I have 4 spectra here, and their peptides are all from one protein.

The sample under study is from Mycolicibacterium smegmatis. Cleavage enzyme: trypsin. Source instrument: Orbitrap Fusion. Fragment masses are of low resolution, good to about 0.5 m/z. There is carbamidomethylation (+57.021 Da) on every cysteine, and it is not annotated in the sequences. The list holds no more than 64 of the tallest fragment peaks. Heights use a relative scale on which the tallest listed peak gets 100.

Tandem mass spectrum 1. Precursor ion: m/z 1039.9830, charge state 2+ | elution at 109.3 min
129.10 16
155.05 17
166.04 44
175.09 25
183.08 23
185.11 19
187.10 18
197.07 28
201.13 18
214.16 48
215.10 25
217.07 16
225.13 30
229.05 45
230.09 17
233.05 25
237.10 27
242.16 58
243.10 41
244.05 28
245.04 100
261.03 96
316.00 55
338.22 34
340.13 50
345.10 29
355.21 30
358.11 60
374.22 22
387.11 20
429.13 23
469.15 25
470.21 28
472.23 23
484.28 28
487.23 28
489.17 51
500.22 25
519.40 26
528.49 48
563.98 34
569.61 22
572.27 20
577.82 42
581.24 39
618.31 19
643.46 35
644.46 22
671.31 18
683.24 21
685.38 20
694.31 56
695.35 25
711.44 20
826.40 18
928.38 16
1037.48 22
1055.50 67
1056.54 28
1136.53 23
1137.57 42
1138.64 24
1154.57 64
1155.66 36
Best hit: QIIENLDNDVMELDEAAF (confident)
Fragment matches: 166.04 = y1, 237.10 = y2, 242.16 = b2, 355.21 = b3, 484.28 = b4, 711.44 = b6, 826.40 = b7, 1055.50 = b9, 1154.57 = b10, 225.13 = b2-NH3, 338.22 = b3-NH3, 581.24 = b5-NH3, 694.31 = b6-NH3, 1037.48 = b9-H2O, 1136.53 = b10-H2O, 1137.57 = b10-NH3, 214.16 = a2, 695.35 = b6-NH3 isotope, 1056.54 = b9 isotope, 1138.64 = b10-NH3 isotope, 1155.66 = b10 isotope

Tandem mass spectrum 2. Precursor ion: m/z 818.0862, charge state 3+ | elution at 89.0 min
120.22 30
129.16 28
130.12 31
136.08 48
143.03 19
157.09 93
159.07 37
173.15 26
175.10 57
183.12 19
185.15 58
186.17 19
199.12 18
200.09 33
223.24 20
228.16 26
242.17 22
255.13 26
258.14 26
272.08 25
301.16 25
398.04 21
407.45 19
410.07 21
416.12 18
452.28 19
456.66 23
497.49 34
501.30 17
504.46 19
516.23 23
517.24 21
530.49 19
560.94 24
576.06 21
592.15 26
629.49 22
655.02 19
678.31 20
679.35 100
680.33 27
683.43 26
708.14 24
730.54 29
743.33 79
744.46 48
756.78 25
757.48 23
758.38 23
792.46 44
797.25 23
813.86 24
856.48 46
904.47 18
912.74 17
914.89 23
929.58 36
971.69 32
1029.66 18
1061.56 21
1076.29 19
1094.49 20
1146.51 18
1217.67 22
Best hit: ALFDGGWDKVGLAEHLGGIPM[Oxidation]PR (confident)
Fragment matches: 175.10 = y1, 272.08 = y2, 516.23 = y4, 629.49 = y5, 743.33 = y7, 856.48 = y8, 497.49 = y9++, 185.15 = b2, 1146.51 = b11, 730.54 = b14++, 912.74 = b18++, 255.13 = y2-NH3, 157.09 = a2 or y1-H2O, 120.22 = immonium F, 159.07 = immonium W, 744.46 = y7 isotope

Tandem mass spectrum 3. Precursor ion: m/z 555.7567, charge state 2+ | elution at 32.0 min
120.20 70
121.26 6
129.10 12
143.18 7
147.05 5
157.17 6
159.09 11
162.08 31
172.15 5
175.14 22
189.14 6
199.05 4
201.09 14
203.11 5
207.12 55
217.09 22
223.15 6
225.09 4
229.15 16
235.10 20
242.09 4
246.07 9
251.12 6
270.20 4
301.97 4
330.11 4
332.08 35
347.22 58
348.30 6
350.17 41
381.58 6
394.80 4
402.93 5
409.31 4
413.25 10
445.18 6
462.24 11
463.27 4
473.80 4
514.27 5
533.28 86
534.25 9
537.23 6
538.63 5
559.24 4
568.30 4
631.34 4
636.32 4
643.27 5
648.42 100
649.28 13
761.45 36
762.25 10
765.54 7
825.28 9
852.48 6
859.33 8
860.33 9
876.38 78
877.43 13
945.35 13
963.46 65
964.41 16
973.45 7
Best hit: FSDLDADTAR (confident)
Fragment matches: 175.14 = y1, 246.07 = y2, 347.22 = y3, 462.24 = y4, 533.28 = y5, 648.42 = y6, 761.45 = y7, 876.38 = y8, 963.46 = y9, 235.10 = b2, 350.17 = b3, 463.27 = b4, 157.17 = y1-H2O, 229.15 = y2-NH3, 330.11 = y3-NH3, 859.33 = y8-NH3, 945.35 = y9-H2O, 217.09 = b2-H2O, 332.08 = b3-H2O, 207.12 = a2, 534.25 = y5 isotope, 877.43 = y8 isotope, 964.41 = y9 isotope

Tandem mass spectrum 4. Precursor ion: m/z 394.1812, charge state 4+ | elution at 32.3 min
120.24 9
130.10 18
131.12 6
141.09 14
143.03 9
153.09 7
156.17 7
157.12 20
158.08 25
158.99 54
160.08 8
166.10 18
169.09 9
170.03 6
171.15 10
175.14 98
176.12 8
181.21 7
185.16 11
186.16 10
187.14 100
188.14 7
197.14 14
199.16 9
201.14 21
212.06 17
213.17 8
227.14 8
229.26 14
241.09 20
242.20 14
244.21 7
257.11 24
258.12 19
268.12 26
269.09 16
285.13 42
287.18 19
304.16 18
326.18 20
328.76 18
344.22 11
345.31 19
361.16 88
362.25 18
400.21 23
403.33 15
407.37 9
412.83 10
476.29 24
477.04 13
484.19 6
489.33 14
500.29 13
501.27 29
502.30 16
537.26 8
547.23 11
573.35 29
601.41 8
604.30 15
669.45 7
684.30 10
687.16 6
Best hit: FHFDHETGEIGER (confident)
Fragment matches: 175.14 = y1, 304.16 = y2, 361.16 = y3, 181.21 = y3++, 285.13 = b2, 143.03 = b2++, 547.23 = b4, 684.30 = b5, 407.37 = b6++, 157.12 = y1-H2O, 287.18 = y2-NH3, 257.11 = a2, 362.25 = y3 isotope

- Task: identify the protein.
  Broad-specificity linear acyl-CoA dehydrogenase FadE5 (fadE5, Q3L887).

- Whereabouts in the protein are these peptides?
  FSDLDADTAR (30-39), ALFDGGWDKVGLAEHLGGIPMPR (86-108), FHFDHETGEIGER (235-247), QIIENLDNDVMELDEAAF (594-611).

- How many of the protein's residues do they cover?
  They cover 64 of 611 residues (10%).